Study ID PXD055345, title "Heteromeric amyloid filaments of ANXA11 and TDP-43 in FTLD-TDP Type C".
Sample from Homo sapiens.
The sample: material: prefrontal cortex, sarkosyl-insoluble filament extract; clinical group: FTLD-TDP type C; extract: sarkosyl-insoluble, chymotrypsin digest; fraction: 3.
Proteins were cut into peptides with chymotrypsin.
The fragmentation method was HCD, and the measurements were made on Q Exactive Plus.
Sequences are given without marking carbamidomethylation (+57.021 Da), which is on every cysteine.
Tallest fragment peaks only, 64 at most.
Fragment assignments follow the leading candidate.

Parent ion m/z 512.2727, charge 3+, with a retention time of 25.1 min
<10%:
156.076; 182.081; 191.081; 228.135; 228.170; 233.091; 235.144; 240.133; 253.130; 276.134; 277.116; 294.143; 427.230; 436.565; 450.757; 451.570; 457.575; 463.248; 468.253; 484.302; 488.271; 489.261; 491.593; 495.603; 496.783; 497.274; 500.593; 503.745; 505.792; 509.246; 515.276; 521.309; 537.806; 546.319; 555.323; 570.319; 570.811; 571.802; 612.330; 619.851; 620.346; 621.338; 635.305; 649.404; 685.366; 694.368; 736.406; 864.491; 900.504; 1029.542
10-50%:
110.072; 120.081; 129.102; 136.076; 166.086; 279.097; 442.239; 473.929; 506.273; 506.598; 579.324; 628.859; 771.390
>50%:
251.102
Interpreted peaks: 110.072 imm H; 120.081 imm F; 136.076 imm Y; 166.086 y1; 228.135 int(VQ); 228.170 int(VK); 251.102 a2; 276.134 y2-H2O; 277.116 y2-NH3; 279.097 b2; 294.143 y2; 442.239 y8-NH3^2; 450.757 y8^2; 473.929 y12^3; 506.273 p-H2O^3; 506.598 p-NH3^3; 515.276 y9^2; 521.309 y4; 570.319 y10-H2O^2; 570.811 y10-NH3^2; 571.802 b10^2; 579.324 y10^2; 612.330 b11-H2O^2; 619.851 y11-H2O^2; 620.346 y11-NH3^2; 621.338 b11^2; 628.859 y11^2; 635.305 b5; 649.404 y5; 685.366 b12^2; 900.504 y8; 1029.542 y9
Possible identities:
* DYVKEGGHKKVQF - 99%
PTMs: none
Monoisotopic mass: 1533.7940 Da
Error: +1.5 ppm
Explained intensity: 69%
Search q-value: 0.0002
Protein: FERM, ARHGEF and pleckstrin domain-containing protein 1 (FARP1, Q9Y4F1)
Species: Homo sapiens
Stretches of unproven order: G6-H8